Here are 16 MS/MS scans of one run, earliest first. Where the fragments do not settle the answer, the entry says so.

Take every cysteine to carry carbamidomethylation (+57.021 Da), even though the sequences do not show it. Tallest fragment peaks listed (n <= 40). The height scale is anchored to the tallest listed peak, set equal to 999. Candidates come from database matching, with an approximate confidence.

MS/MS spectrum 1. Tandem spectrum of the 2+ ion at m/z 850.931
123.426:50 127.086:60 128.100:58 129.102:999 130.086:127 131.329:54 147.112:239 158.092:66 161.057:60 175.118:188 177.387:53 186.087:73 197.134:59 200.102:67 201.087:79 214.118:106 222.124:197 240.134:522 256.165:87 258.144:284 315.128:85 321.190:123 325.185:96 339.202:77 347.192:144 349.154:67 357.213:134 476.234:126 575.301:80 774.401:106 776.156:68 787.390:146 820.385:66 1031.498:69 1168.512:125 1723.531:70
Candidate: EKVNAENAAAQVEAEK - highly likely
Modified residues: none; Monoisotopic mass: 1699.8377 Da
Explained peaks: 129.102 (y_1-H2O); 130.086 (y_1-NH3); 147.112 (y_1); 214.118 (int AAA); 240.134 (b_2-H2O); 258.144 (b_2); 315.128 (int NAE); 339.202 (b_3-H2O); 347.192 (y_3); 357.213 (b_3); 476.234 (y_4); 575.301 (y_5); 774.401 (y_7)

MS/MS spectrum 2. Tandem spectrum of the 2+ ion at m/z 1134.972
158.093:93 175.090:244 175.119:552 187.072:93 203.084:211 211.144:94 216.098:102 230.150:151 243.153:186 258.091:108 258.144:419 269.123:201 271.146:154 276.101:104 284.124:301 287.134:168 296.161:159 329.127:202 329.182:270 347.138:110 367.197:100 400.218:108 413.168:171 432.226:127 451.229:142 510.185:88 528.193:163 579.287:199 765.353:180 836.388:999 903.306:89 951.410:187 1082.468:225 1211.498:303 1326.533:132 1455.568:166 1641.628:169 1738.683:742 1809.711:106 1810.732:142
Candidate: AMSGIAPGEEDEMDAGEQFER - almost certain
Modified residues: none; Monoisotopic mass: 2267.9311 Da
Explained peaks: 158.093 (y_1-NH3); 175.090 (a_2); 175.119 (y_1); 187.072 (int GE); 203.084 (b_2); 258.091 (int MSG-H2O); 258.144 (int SGI); 276.101 (int MSG); 284.124 (int PGE); 287.134 (y_2-NH3); 329.127 (b_4-H2O); 329.182 (int SGIA); 347.138 (b_4); 413.168 (int PGEE); 451.229 (y_3); 528.193 (int PGEED); 579.287 (y_4); 765.353 (y_6); 836.388 (y_7); 951.410 (y_8); 1211.498 (y_10); 1326.533 (y_11); 1455.568 (y_12); 1641.628 (y_14); 1738.683 (y_15); 1809.711 (y_16)

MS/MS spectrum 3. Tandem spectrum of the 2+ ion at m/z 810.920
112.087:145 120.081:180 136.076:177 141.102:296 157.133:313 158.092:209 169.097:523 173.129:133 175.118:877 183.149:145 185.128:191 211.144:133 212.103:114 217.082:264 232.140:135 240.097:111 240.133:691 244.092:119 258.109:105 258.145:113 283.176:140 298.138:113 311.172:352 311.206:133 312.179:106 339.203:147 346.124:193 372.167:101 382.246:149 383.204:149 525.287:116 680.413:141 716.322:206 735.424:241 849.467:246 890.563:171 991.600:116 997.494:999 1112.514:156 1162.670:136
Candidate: APAAVVDPLAPEEEGR - almost certain
Modified residues: none; Monoisotopic mass: 1619.8155 Da
Explained peaks: 112.087 (immonium R-NH3); 141.102 (a_2); 157.133 (int LA-CO); 158.092 (y_1-NH3); 169.097 (b_2); 175.118 (y_1); 183.149 (int PL-CO); 185.128 (int LA); 211.144 (int PL); 232.140 (y_2); 240.133 (b_3); 283.176 (a_4); 298.138 (int APE); 311.172 (b_4); 339.203 (int PAAV); 716.322 (y_6); 997.494 (y_9); 1112.514 (y_10)

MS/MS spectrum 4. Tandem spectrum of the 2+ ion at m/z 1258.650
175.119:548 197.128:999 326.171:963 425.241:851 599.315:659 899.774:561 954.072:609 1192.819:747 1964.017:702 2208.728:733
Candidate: PVEVAGTVSTFGQQSLSTKPTEPR - highly likely
Modified residues: none; Monoisotopic mass: 2515.2918 Da
Explained peaks: 175.119 (y_1); 197.128 (b_2); 326.171 (b_3); 425.241 (b_4); 599.315 (y_5); 1964.017 (y_18)

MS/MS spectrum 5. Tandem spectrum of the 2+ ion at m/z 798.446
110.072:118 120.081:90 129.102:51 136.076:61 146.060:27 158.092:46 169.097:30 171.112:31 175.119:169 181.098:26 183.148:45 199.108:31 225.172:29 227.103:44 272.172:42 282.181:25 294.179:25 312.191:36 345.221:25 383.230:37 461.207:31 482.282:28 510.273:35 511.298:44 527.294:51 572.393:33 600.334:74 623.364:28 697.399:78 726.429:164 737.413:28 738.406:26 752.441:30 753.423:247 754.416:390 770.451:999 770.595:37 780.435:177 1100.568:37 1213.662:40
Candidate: TPLALAGEAGQLEAVR - highly likely
Modified residues: none; Monoisotopic mass: 1594.8679 Da
Explained peaks: 158.092 (y_1-NH3); 171.112 (a_2); 175.119 (y_1); 181.098 (b_2-H2O); 199.108 (b_2); 282.181 (int PLA); 294.179 (b_3-H2O); 312.191 (b_3); 345.221 (y_3); 383.230 (b_4); 697.399 (y_6-H2O); 753.423 (b_8); 754.416 (y_7-H2O); 1100.568 (y_11); 1213.662 (y_12)

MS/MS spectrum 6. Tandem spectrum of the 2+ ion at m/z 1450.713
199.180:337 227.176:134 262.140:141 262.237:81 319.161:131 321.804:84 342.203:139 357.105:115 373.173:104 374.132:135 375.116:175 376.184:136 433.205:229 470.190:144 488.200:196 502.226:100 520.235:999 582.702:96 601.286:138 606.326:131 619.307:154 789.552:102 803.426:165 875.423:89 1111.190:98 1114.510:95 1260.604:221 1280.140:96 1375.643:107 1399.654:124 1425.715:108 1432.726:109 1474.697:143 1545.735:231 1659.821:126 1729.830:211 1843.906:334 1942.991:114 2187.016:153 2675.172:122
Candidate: IIDGSDLDEVNALAVDRDGEALVSGGGDK - almost certain
Modified residues: none; Monoisotopic mass: 2899.4047 Da
Explained peaks: 199.180 (a_2); 227.176 (b_2); 262.140 (y_2); 319.161 (y_3); 342.203 (b_3); 373.173 (int IDGS); 375.116 (int DGSD); 376.184 (y_4); 433.205 (y_5); 502.226 (y_6-H2O); 520.235 (y_6); 601.286 (b_6); 619.307 (y_7); 803.426 (y_9); 1260.604 (y_13); 1375.643 (y_14); 1474.697 (y_15); 1545.735 (y_16); 1843.906 (y_19); 1942.991 (y_20); 2187.016 (y_22)

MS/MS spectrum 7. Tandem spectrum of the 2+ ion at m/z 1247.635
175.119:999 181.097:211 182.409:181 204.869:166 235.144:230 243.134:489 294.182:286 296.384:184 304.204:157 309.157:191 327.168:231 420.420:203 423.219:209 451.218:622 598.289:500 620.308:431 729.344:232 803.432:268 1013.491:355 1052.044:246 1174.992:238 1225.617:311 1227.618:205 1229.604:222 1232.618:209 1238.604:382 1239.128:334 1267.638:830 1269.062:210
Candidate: [Gln->pyro-Glu]-QPLEFMTQIRPHTETTNQALR - highly likely
Modified residues: cyclisation to pyroglutamate on the N-terminus; Monoisotopic mass: 2493.2434 Da
Explained peaks: 175.119 (y_1); 181.097 (a_2); 243.134 (int LE); 294.182 (a_3); 451.218 (b_4); 598.289 (b_5); 803.432 (y_7); 1227.618 (b_10); 1267.638 (y_11)

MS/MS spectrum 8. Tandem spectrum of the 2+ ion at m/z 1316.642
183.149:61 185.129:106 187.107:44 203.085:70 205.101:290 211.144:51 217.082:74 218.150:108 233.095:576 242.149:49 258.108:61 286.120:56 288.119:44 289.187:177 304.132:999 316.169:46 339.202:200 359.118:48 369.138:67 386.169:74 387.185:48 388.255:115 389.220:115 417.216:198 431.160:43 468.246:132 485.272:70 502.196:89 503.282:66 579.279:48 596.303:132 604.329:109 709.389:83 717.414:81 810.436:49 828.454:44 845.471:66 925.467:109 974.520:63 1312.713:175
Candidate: TMALVSEAGDDETPLQEQLTDVAAK - almost certain
Modified residues: none; Monoisotopic mass: 2631.2585 Da
Explained peaks: 183.149 (int PL-CO); 185.129 (int AL); 187.107 (int VS); 203.085 (int MA); 205.101 (a_2); 211.144 (int PL); 217.082 (int SE); 218.150 (y_2); 233.095 (b_2); 242.149 (int LQ); 258.108 (int QE); 286.120 (b_3-H2O); 288.119 (int SEA); 289.187 (y_3); 304.132 (b_3); 316.169 (int MAL); 339.202 (int PLQ); 359.118 (int AGDD); 386.169 (int QEQ); 387.185 (int VSEA); 388.255 (y_4); 389.220 (a_4); 417.216 (b_4); 468.246 (int PLQE); 485.272 (y_5-H2O); 503.282 (y_5); 596.303 (int PLQEQ); 604.329 (y_6); 709.389 (int PLQEQL); 717.414 (y_7); 828.454 (y_8-NH3); 845.471 (y_8); 974.520 (y_9); 1312.713 (y_12)

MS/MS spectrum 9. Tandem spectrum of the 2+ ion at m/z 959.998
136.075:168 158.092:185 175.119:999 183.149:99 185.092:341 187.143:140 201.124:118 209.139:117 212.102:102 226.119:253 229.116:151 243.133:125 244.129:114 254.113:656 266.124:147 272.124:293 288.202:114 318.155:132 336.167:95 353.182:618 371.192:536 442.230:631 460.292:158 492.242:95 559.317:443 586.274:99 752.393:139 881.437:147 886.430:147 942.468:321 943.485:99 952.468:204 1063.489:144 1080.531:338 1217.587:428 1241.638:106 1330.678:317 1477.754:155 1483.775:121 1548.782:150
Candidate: [Acetyl]-AASVAFLHQAEYEATLR - highly likely
Modified residues: acetylation on the N-terminus; Monoisotopic mass: 1917.9585 Da
Explained peaks: 136.075 (immonium Y); 158.092 (y_1-NH3); 175.119 (y_1); 185.092 (b_2); 244.129 (a_3); 254.113 (b_3-H2O); 266.124 (int HQ); 272.124 (b_3); 288.202 (y_2); 353.182 (b_4-H2O); 371.192 (b_4); 442.230 (b_5); 460.292 (y_4); 752.393 (y_6); 881.437 (y_7); 952.468 (y_8); 1080.531 (y_9); 1217.587 (y_10); 1330.678 (y_11); 1477.754 (y_12); 1548.782 (y_13)

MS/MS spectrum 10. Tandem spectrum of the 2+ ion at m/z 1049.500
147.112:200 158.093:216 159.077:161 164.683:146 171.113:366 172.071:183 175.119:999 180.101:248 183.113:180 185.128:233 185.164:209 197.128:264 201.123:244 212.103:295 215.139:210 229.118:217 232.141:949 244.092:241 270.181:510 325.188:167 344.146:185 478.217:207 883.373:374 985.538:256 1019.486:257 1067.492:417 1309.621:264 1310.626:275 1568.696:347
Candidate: GLVLM[Oxidation]SGDLEALGNAMYDGR - highly likely
Modified residues: oxidation on M5; Monoisotopic mass: 2096.9871 Da
Explained peaks: 158.093 (y_1-NH3); 171.113 (b_2); 172.071 (int GN); 175.119 (y_1); 185.128 (int AL); 201.123 (int DL-CO); 229.118 (int DL); 232.141 (y_2); 270.181 (b_3); 883.373 (y_8); 1067.492 (y_10); 1309.621 (y_12); 1310.626 (y_12+i); 1568.696 (y_15)

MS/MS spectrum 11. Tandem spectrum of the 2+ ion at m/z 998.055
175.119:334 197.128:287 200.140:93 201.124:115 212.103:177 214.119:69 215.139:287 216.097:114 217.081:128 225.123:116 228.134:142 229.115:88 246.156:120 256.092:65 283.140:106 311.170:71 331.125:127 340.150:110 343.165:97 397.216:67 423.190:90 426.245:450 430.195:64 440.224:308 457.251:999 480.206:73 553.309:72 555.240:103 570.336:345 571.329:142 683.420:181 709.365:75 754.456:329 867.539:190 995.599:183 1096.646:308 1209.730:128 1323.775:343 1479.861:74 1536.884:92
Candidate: EIDTGGVNLTQLALLPNAR - almost certain
Modified residues: none; Monoisotopic mass: 1994.0797 Da
Explained peaks: 175.119 (y_1); 200.140 (int NL-CO); 212.103 (int PN); 214.119 (int VN); 215.139 (a_2); 216.097 (int TGG); 217.081 (int DT); 225.123 (b_2-H2O); 228.134 (int NL); 246.156 (y_2); 283.140 (int PNA); 331.125 (int DTGG); 340.150 (b_3-H2O); 440.224 (y_4-NH3); 457.251 (y_4); 553.309 (y_5-NH3); 555.240 (b_6-H2O); 570.336 (y_5); 683.420 (y_6); 754.456 (y_7); 867.539 (y_8); 995.599 (y_9); 1096.646 (y_10); 1209.730 (y_11); 1323.775 (y_12); 1479.861 (y_14); 1536.884 (y_15)

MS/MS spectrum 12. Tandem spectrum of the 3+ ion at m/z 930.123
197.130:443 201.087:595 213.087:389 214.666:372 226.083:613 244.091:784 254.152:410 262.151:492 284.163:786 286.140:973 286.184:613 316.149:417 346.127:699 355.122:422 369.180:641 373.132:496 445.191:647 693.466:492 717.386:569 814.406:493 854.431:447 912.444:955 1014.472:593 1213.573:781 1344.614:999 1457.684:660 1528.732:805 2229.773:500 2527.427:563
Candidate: STINEVTDMGIVALMAQCHGVVAESR - highly likely
Modified residues: only the fixed ones; Monoisotopic mass: 2787.3354 Da
Explained peaks: 262.151 (y_2); 284.163 (b_3-H2O); 316.149 (int VTD); 445.191 (int EVTD); 717.386 (y_7); 814.406 (y_15^2); 1014.472 (y_9); 1213.573 (y_11); 1344.614 (y_12); 1457.684 (y_13); 1528.732 (y_14)

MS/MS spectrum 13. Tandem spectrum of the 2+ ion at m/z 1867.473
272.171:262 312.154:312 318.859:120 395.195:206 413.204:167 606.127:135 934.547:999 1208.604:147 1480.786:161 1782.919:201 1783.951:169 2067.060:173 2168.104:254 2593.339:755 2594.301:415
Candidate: SMGLPVDTVLQPQTVTAAAASSQGAAAFEPPAAGAVVPR - about even
Explained peaks: 272.171 (y_2); 312.154 (int PVD); 395.195 (int EPPA); 413.204 (int PVDT); 934.547 (y_10); 1480.786 (y_16); 1782.919 (y_19); 2067.060 (y_23); 2168.104 (y_24); 2593.339 (y_28)

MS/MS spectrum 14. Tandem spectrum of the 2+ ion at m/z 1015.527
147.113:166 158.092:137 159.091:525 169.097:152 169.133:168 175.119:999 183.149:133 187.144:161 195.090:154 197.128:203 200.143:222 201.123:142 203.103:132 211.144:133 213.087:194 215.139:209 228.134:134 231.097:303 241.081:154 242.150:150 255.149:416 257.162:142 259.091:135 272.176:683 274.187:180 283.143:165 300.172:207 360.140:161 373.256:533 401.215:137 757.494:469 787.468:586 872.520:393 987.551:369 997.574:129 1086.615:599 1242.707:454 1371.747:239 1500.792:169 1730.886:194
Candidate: WLTEEEGVVDDITAVVVR - almost certain
Modified residues: none; Monoisotopic mass: 2029.0368 Da
Explained peaks: 158.092 (y_1-NH3); 159.091 (immonium W); 175.119 (y_1); 187.144 (int LT-CO); 197.128 (int LT-H2O); 203.103 (int TE-CO); 213.087 (int TE-H2O); 215.139 (int LT); 231.097 (int TE); 241.081 (int EE-H2O); 257.162 (y_2-NH3); 259.091 (int EE); 272.176 (a_2); 274.187 (y_2); 300.172 (b_2); 360.140 (int TEE); 373.256 (y_3); 401.215 (b_3); 757.494 (y_7); 872.520 (y_8); 987.551 (y_9); 1086.615 (y_10); 1242.707 (y_12); 1371.747 (y_13); 1500.792 (y_14); 1730.886 (y_16)

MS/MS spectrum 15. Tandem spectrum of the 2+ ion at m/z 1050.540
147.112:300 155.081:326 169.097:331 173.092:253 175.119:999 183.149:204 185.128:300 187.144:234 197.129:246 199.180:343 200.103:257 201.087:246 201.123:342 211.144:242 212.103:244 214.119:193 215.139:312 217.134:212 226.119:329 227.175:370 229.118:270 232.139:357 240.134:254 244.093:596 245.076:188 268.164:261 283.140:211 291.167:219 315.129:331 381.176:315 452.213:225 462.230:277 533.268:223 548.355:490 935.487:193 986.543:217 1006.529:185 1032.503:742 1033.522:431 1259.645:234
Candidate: DQAELDAVLWLALEAGGGSGK - highly likely
Modified residues: none; Monoisotopic mass: 2099.0535 Da
Explained peaks: 147.112 (y_1); 244.093 (b_2); 291.167 (y_3); 315.129 (b_3); 462.230 (y_6); 533.268 (y_7)

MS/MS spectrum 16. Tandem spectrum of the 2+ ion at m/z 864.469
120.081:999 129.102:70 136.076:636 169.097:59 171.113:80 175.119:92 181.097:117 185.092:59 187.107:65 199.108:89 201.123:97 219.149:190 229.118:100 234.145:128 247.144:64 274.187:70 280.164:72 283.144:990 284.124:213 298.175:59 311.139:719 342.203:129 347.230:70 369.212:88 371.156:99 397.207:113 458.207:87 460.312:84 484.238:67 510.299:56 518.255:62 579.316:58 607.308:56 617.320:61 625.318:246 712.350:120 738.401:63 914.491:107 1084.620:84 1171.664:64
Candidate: FYFVSPADLLDILSK - almost certain
Modified residues: none; Monoisotopic mass: 1726.9182 Da
Explained peaks: 120.081 (immonium F); 129.102 (y_1-H2O); 136.076 (immonium Y); 169.097 (int PA); 185.092 (int SP); 187.107 (int VS); 201.123 (int LS); 219.149 (int FV-CO); 229.118 (int DL); 234.145 (y_2); 247.144 (int FV); 283.144 (a_2); 284.124 (int PAD); 311.139 (b_2); 342.203 (int DLL); 347.230 (y_3); 371.156 (int SPAD); 397.207 (int PADL); 458.207 (b_3); 460.312 (y_4); 625.318 (int PADLLD); 1084.620 (y_10); 1171.664 (y_11)

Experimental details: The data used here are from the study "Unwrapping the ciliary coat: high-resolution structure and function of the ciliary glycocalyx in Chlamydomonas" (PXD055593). organism=Chlamydomonas reinhardtii. Sample details: strain: M32; genotype: wild type; material: isolated cilia. Peptides were produced with trypsin as the protease. Tandem mass spectra were obtained on Q Exactive HF by means of HCD fragmentation.